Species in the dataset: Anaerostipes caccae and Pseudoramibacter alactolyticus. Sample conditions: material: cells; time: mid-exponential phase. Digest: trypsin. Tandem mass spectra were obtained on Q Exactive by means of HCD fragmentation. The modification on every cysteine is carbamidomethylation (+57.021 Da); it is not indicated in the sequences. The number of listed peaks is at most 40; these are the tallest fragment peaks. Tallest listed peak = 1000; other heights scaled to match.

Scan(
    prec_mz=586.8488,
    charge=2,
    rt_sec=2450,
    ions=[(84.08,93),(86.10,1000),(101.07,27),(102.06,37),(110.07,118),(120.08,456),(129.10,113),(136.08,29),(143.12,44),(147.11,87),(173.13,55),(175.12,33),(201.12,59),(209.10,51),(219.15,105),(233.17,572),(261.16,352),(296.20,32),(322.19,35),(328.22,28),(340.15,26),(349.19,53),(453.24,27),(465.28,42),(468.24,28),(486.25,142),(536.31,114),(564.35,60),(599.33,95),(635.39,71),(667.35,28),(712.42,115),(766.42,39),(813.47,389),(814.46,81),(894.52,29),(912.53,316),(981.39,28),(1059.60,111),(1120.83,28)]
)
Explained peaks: 147.11 y(1), 349.19 y(3), 486.25 y(4), 599.33 y(5), 712.42 y(6), 813.47 y(7), 912.53 y(8), 1059.60 y(9), 261.16 b(2), 129.10 y(1)-H2O, 468.24 y(4)-H2O, 894.52 y(8)-H2O, 233.17 a(2), 173.13 internal VT-CO, 201.12 internal VT, 209.10 internal HA, 322.19 internal LHA, 328.22 internal TLL, 340.15 internal HAM, 465.28 internal TLLH, 84.08 imm. K-NH3, 86.10 imm. L/I, 110.07 imm. H, 120.08 imm. F
Match: IFVTLLHAMK
Match confidence: firm
Other contenders: n/a
Monoisotopic mass: 1171.6787 Da
Precursor mass error: +3.7 ppm
Intensity explained: 85%
Bond coverage: 8 of 9
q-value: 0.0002
Organism: Anaerostipes caccae
Observed mass: 1171.683 Da
Residues whose order the peaks leave open: A8-M9